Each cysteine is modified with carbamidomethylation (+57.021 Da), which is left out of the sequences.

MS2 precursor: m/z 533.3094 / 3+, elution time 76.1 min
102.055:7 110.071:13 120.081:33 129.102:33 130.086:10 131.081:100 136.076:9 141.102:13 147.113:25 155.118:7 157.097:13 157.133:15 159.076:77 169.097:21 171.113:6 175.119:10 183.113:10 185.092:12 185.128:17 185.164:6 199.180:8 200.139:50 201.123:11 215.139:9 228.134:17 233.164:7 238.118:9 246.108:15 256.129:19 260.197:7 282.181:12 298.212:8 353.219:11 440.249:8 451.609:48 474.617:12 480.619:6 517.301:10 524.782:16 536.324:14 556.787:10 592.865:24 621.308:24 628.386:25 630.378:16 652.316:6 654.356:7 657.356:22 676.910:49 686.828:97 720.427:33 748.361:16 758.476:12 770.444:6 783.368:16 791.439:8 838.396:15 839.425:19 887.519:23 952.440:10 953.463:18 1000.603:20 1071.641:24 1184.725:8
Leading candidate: SASPALAIEKLEQLK - confident
Formula: C71H124N18O23 | Calculated mass: 1596.9087 Da | Explained intensity: 52% | Backbone bonds with an ion: 12 of 14 | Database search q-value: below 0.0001 | Neutral mass: 1596.906 Da
Ions assigned:
m/z 102.055: Imm-E
m/z 129.102: y1-H2O
m/z 130.086: y1-NH3
m/z 131.081: a2
m/z 147.113: y1
m/z 159.076: b2
m/z 238.118: internal-ASP-H2O
m/z 246.108: b3
m/z 256.129: internal-ASP
m/z 260.197: y2
m/z 282.181: internal-PAL
m/z 298.212: internal-LAI
m/z 353.219: internal-PALA
m/z 451.609: y12+++
m/z 480.619: y13+++
m/z 517.301: y4
m/z 536.324: y9++
m/z 592.865: y10++
m/z 628.386: y11++
m/z 630.378: y5
m/z 676.910: y12++
m/z 720.427: y13++
m/z 758.476: y6
m/z 887.519: y7
m/z 1000.603: y8
m/z 1071.641: y9
m/z 1184.725: y10

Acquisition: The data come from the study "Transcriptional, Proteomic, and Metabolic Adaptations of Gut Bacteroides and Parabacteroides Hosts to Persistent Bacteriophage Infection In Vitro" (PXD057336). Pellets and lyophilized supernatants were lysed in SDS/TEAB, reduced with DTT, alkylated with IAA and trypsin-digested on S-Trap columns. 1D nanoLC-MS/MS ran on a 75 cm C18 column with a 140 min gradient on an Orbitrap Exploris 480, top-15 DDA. Proteolysis: trypsin. Instrument: Orbitrap Exploris 480; fragmentation: HCD.